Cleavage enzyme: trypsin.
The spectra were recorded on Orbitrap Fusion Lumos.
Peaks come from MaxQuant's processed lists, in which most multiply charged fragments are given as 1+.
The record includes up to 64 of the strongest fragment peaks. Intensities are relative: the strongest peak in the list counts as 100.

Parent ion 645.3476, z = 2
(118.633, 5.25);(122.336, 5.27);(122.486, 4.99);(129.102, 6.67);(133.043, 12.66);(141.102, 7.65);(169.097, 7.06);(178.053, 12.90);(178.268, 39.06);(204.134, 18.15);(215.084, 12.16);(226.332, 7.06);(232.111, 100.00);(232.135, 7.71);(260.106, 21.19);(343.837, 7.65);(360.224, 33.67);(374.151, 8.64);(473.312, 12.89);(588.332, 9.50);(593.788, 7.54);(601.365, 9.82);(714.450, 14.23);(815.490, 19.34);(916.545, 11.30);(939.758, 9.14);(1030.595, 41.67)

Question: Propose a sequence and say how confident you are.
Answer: C(+57.02)VNTTLQIK(+27.99)GK, 90%

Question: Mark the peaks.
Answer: 204.13 [y2] | 360.22 [y3] | 473.31 [y4] | 601.37 [y5] | 714.45 [y6] | 815.49 [y7] | 916.55 [y8] | 1030.60 [y9] | 260.11 [b2] | 374.15 [b3] | 129.10 [y1-H2O] | 133.04 [a1] | 232.11 [a2]